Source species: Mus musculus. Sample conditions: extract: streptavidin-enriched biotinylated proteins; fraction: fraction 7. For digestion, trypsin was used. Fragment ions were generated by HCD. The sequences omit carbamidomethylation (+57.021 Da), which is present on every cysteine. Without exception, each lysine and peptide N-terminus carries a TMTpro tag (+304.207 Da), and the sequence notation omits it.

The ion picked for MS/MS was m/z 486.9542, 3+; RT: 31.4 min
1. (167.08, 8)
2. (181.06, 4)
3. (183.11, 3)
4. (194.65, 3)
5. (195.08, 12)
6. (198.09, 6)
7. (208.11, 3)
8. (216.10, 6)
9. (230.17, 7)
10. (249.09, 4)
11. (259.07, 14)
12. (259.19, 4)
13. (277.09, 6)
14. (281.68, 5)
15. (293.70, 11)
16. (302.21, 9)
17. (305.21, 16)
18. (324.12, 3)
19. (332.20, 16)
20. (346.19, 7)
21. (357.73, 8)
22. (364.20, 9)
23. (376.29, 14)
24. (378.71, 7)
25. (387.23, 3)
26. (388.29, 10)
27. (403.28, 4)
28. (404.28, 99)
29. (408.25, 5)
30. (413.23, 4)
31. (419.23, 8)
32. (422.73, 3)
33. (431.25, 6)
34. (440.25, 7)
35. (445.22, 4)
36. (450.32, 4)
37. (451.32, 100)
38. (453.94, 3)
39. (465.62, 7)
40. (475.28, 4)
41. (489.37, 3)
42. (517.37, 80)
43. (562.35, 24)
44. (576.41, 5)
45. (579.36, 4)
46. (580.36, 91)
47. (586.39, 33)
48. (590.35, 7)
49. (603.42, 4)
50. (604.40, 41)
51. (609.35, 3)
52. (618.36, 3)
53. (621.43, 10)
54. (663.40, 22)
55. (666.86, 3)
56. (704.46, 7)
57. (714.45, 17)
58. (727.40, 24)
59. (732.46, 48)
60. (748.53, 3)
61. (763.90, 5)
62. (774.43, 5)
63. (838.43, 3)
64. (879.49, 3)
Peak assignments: y1 +K = 451.32, y2 +E = 580.36, y3 +M(ox) = 727.40, y3++ = 364.20, b1 +V = 404.28, b2 +L = 517.37, b3 +S = 604.40, b4 +Q = 732.46, b5 +M(ox) = 879.49, y2-H2O = 562.35, y2-H2O++ = 281.68, y3-CH4SO = 663.40, y3-CH4SO++ = 332.20, y4-NH3 = 838.43, y4-H2O++ = 419.23, b3-H2O = 586.39, b4-H2O = 714.45, a1 = 376.29, a2 = 489.37, a3 = 576.41, a4 = 704.46, p-CH4SO+++ = 465.62, internal SQ-H2O = 198.09, internal SQ = 216.10, internal M(ox)E-CO = 249.09, internal M(ox)E-H2O = 259.07, internal M(ox)E = 277.09, tag ion = 305.21
Likeliest peptide: VLSQM(ox)EK
ID confidence: 99%
Could also be: nothing close
Mods: oxidation on M5
Theoretical neutral mass: 1457.8409 Da
Share of listed intensity explained: 79%
Bonds covered: 6 of 6
Source protein: Aspartate aminotransferase, cytoplasmic (Got1, P05201)
Position in protein: 284-290
Taxon: Mus musculus
Measured neutral mass: 1457.841 Da
Order not shown by the fragments: none